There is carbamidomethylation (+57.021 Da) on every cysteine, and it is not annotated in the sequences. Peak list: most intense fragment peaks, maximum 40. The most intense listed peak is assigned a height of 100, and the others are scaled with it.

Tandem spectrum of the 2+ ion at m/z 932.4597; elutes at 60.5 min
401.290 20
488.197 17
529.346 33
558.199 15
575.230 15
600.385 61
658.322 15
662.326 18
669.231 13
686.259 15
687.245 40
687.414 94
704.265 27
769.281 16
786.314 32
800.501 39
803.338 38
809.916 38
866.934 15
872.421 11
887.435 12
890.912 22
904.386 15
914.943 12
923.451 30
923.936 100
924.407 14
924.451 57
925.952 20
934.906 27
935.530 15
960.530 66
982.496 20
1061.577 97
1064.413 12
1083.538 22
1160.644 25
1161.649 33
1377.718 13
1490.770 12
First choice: MNQNSEVTCLSAQILR
Assignment confidence: confident
Competing matches: nothing close
Mods: only the fixed ones | Formula: C75H130N24O27S2 | Monoisotopic mass: 1862.8979 Da | Bond coverage: 13 of 15 | Neutral mass: 1862.905 Da
Matched peaks:
401.290 20 y3
488.197 17 b4
529.346 33 y4
558.199 15 b5-NH3
575.230 15 b5
600.385 61 y5
658.322 15 ?
662.326 18 ?
669.231 13 ?
686.259 15 b6-H2O
687.245 40 b6-NH3
687.414 94 y6
704.265 27 b6
769.281 16 ?
786.314 32 b7-NH3
800.501 39 y7
803.338 38 b7
809.916 38 y14^2
866.934 15 y15^2
872.421 11 ?
887.435 12 ?
890.912 22 ?
904.386 15 b8
914.943 12 ?
923.451 30 parent-H2O^2
923.936 100 parent-NH3^2
924.407 14 ?
924.451 57 ?
925.952 20 ?
934.906 27 ?
935.530 15 ?
960.530 66 y8
982.496 20 ?
1061.577 97 y9
1064.413 12 b9
1083.538 22 ?
1160.644 25 y10
1161.649 33 y10 isotope
1377.718 13 ?
1490.770 12 y13

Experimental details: Biological source: Adineta vaga. The sample: material: whole animal soluble protein extract. Enzymatic digestion was performed using trypsin. Source instrument: timsTOF Pro.